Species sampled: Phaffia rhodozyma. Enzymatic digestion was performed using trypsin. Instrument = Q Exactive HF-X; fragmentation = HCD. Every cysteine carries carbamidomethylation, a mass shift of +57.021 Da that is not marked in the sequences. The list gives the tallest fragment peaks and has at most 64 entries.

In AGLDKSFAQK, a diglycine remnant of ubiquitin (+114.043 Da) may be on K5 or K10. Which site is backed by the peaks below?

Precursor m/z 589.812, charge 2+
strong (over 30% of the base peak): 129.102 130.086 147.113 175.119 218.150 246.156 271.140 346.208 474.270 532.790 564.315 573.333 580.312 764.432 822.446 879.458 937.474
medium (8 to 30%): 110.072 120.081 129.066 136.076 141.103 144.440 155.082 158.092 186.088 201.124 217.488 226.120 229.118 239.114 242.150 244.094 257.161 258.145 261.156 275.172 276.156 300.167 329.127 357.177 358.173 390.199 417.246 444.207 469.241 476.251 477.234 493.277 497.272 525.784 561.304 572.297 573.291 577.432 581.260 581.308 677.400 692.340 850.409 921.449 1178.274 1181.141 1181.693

It is on K5, making the peptide AGLDK[+114.0429]SFAQK. The ion evidence from y1 at 147.113, y3 at 346.208 and y5 at 580.312 matches a modified K5 and not a modification on K10.

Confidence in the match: 0.99
Explained peaks: 147.11 (y1 +K); 275.17 (y2 +Q); 346.21 (y3 +A); 493.28 (y4 +F); 580.31 (y5 +S); 822.45 (y6 +K[+114.0429]); 937.47 (y7 +D); 469.24 (y7++); 525.78 (y8++ +L); 129.07 (b2 +AG); 242.15 (b3 +L); 357.18 (b4 +D); 129.10 (y1-H2O); 130.09 (y1-NH3); 257.16 (y2-H2O); 258.15 (y2-NH3); 476.25 (y4-NH3); 120.08 (immonium F)